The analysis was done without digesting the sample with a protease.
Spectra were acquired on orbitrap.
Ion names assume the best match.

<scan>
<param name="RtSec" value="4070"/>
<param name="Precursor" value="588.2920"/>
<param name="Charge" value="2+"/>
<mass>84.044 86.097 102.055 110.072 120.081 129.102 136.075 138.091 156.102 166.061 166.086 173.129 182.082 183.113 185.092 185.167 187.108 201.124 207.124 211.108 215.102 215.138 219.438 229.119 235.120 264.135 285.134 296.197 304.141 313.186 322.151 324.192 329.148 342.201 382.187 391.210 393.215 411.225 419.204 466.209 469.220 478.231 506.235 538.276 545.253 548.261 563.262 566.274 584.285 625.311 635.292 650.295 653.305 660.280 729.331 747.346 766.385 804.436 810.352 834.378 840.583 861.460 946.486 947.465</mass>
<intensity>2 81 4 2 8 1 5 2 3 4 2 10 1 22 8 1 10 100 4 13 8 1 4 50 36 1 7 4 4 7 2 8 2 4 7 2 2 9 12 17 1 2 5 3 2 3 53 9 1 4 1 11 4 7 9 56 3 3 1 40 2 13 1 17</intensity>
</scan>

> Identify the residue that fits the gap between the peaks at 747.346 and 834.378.
A difference of 87.032 is observed; it matches serine (S), residue mass 87.032.

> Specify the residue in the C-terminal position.
Tyrosine (Y)

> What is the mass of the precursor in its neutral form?
The calculation (m/z − 1.00728) × 2 returns 1174.569 Da.

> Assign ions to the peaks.
y1 at 182.082 | y2 at 329.148 | y3 at 466.209 | y4 at 563.262 | y5 at 650.295 | y6 at 747.346 | y7 at 834.378 | y8 at 947.465 | b2 at 229.119 | b3 at 342.201 | y4-18 at 545.253 | y6-18 at 729.331 | b2-18 at 211.108 | b3-18 at 324.192 | b4-18 at 411.225 | a1 at 102.055 | a2 at 201.124 | internal SP at 185.092 | internal PH-28 at 207.124 | internal PH at 235.120 | internal HF at 285.134 | internal SPH-18 at 304.141 | internal SPH at 322.151 | internal PHF at 382.187 | internal PSPH at 419.204 | internal SPHF at 469.220 | internal PSPHF at 566.274 | Imm-E-18 at 84.044 | Imm-L/I at 86.097 | Imm-H at 110.072 | Imm-F at 120.081 | Imm-Y at 136.075

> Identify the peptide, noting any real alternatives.
EVISPSPHFY (near certain, 99%)

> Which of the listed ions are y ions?
y1, y2, y3, y4, y5, y6, y7 and y8.